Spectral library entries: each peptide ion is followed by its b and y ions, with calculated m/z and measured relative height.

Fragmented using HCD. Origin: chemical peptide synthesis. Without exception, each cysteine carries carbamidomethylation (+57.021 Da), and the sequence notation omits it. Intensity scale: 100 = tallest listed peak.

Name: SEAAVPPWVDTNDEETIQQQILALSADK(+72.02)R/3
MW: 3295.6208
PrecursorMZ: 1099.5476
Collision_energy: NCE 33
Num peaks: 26
175.1190 19 y_1
217.0819 30 b_2
288.1190 92 b_3
359.1561 94 b_4
375.2350 100 y_2
458.2245 27 b_5
490.2620 16 y_3
555.2773 3 b_6
561.2991 25 y_4
648.3311 81 y_5
652.3301 2 b_7
761.4152 47 y_6
832.4523 76 y_7
838.4094 6 b_8
937.4778 8 b_9
945.5364 95 y_8
1058.6205 43 y_9
1186.6790 26 y_10
1314.7375 20 y_11
1371.6826 2 y_23++
1420.2091 52 y_24++
1442.7961 26 y_12
1656.9279 6 y_14
1785.9705 2 y_15
1854.8392 2 b_17
1915.0131 4 y_16

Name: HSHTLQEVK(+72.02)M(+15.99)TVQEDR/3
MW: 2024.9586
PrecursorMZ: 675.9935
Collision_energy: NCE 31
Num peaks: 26
175.1190 100 y_1
225.0982 23 b_2
288.6481 3 b_5++
290.1459 14 y_2
352.6774 35 b_6++
362.1571 15 b_3
417.1987 59 b_7++
447.7029 3 y_7++
463.2048 6 b_4
466.7329 14 b_8++
547.2471 39 y_4
547.7610 12 y_8++
566.7909 1 b_9++
646.3155 45 y_5
690.8325 7 b_11++
704.3475 7 b_6
740.3666 1 b_12++
747.3632 69 y_6
833.3900 16 b_7
894.3986 38 y_7
901.4411 8 y_14++
932.4584 12 b_8
944.9571 4 y_15++
1094.5146 9 y_8
1132.5746 13 b_9
1279.6100 1 b_10

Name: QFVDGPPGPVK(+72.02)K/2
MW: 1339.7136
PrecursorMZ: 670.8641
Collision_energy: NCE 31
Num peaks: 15
147.1128 90 y_1
276.1343 62 b_2
347.2289 100 y_2
375.2027 2 b_3
397.7422 58 y_7++
426.2529 2 y_8++
446.2973 2 y_3
543.3501 14 y_4
597.8113 19 b_11++
600.3715 15 y_5
697.4243 90 y_6
794.4771 50 y_7
851.4985 96 y_8
966.5255 77 y_9
1065.5939 38 y_10

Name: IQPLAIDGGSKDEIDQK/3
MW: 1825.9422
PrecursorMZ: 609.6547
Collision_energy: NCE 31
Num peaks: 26
138.0893 2 y_2++
147.1128 77 y_1
242.1499 86 b_2
275.1714 33 y_2
339.2027 3 b_3
390.1983 8 y_3
438.2271 1 y_7++
452.2867 1 b_4
503.2824 15 y_4
523.3239 2 b_5
538.7646 8 y_10++
596.2780 26 y_11++
652.8201 8 y_12++
688.3386 38 y_13++
744.8807 7 y_14++
747.3519 11 y_6
776.8963 2 b_15++
793.4070 100 y_15++
808.4564 7 b_8
865.4778 1 b_9
1019.5004 3 y_9
1076.5219 10 y_10
1191.5488 16 y_11
1304.6328 2 y_12
1375.6699 9 y_13
1488.7540 5 y_14

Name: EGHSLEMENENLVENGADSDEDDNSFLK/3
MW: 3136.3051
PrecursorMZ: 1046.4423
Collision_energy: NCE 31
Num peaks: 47
147.1128 54 y_1
204.1363 6 y_3++
260.1969 19 y_2
324.1302 23 b_3
407.2653 22 y_3
411.1623 10 b_4
457.1896 13 b_8++
494.2973 31 y_4
514.2111 20 b_9++
524.2463 31 b_5
578.7324 40 b_10++
608.3402 22 y_5
635.7538 67 b_11++
653.2889 30 b_6
678.2835 23 y_12++
692.2959 100 b_12++
706.7943 8 y_13++
723.3672 40 y_6
741.8301 16 b_13++
763.8157 10 y_14++
784.3294 34 b_7
806.3514 7 b_14++
828.3370 33 y_15++
838.3941 32 y_7
877.8712 7 y_16++
891.8836 39 b_16++
913.3720 33 b_8
927.4022 2 b_17++
934.4133 7 y_17++
967.4367 26 y_8
984.9156 5 b_18++
991.4347 2 y_18++
1027.4149 6 b_9
1082.4636 36 y_9
1156.4575 21 b_10
1169.4957 55 y_10
1265.4934 2 b_23++
1270.5005 51 b_11
1284.5226 68 y_11
1355.5597 31 y_12
1383.5845 38 b_12
1412.5812 46 y_13
1482.6530 10 b_13
1526.6241 57 y_14
1611.6956 13 b_14
1655.6667 40 y_15
1754.7351 1 y_16

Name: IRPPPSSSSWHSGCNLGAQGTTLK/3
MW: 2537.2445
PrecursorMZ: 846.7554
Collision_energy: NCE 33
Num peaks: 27
147.1128 29 y_1
260.1969 32 y_2
270.1924 80 b_2
361.2445 17 y_3
519.3137 40 y_5
616.8122 48 b_11++
660.3282 30 b_12++
718.4094 14 y_7
722.3541 18 y_14++
768.8542 18 b_14++
775.4308 57 y_8
825.8757 35 b_15++
882.4177 36 b_16++
888.5149 20 y_9
909.4789 51 b_9
910.9285 34 b_17++
946.4470 54 b_18++
1002.5579 20 y_10
1038.9871 26 b_20++
1095.5582 100 b_10
1135.0370 39 y_22++
1140.0348 18 b_22++
1162.5885 19 y_11
1219.6100 51 y_12
1232.6171 19 b_11
1306.6420 75 y_13
1443.7009 27 y_14

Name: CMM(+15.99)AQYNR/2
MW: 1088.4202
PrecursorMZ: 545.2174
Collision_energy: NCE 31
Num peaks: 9
175.1190 31 y_1
289.1619 26 y_2
399.6818 4 y_6++
452.2252 56 y_3
465.2020 8 y_7++
580.2838 58 y_4
651.3209 100 y_5
798.3563 78 y_6
929.3968 12 y_7

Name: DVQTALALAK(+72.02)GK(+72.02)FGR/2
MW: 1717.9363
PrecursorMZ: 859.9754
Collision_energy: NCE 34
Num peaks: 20
175.1190 20 y_1
215.1026 16 b_2
232.1404 10 y_2
343.1612 100 b_3
379.2088 15 y_3
444.2089 11 b_4
515.2460 15 b_5
579.3250 9 y_4
628.3301 8 b_6
636.3464 48 y_5
699.3672 14 b_7
812.4512 3 b_8
836.4625 41 y_6
907.4996 68 y_7
1020.5837 66 y_8
1091.6207 82 y_9
1204.7048 63 y_10
1275.7419 20 y_11
1376.7897 22 y_12
1487.8104 3 b_13

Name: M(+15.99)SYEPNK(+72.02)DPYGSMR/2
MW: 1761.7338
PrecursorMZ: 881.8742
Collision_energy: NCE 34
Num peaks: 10
175.1190 40 y_1
235.0747 24 b_2
398.1380 26 b_3
450.2129 14 y_4
618.7875 17 y_10++
710.3290 100 y_6
825.3560 11 y_7
1025.4720 12 y_8
1236.5677 73 y_10
1365.6104 13 y_11

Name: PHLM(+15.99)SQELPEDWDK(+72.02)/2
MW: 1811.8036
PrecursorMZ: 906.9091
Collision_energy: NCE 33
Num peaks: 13
110.0706 6 immonium H
235.1190 100 b_2
348.2030 18 b_3
420.1895 3 b_7++
495.2384 11 b_4
582.2704 3 b_5
710.3290 10 b_6
733.3112 2 y_11++
839.3716 29 b_7
861.3625 2 y_6
952.4557 53 b_8
1178.5510 3 b_10
1293.5780 15 b_11

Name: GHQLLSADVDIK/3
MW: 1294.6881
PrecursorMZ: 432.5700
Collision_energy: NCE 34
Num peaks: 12
147.1128 57 y_1
195.0876 50 b_2
260.1969 46 y_2
323.1462 100 b_3
375.2238 21 y_3
436.2303 56 b_4
461.2431 5 b_9++
474.2922 18 y_4
549.3143 4 b_5
589.3192 23 y_5
660.3563 14 y_6
747.3883 15 y_7

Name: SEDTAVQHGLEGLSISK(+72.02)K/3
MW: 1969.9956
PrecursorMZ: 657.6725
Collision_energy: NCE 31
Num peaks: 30
147.1128 43 y_1
217.0819 100 b_2
317.6921 1 y_5++
332.1089 27 b_3
347.2289 17 y_2
433.1565 12 b_4
434.2609 29 y_3
463.2041 8 b_9++
467.2662 1 y_8++
504.1936 7 b_5
547.3450 17 y_4
603.2620 1 b_6
612.7782 1 b_12++
620.8484 29 y_11++
634.3770 38 y_5
684.8777 1 y_12++
712.8362 1 b_14++
734.4119 25 y_13++
769.9305 8 y_14++
804.4825 12 y_7
820.4543 16 y_15++
877.9678 27 y_16++
933.5251 16 y_8
1038.4851 4 b_10
1046.6093 5 y_9
1103.6306 22 y_10
1224.5491 7 b_12
1240.6896 16 y_11
1368.7482 3 y_12
1424.6652 3 b_14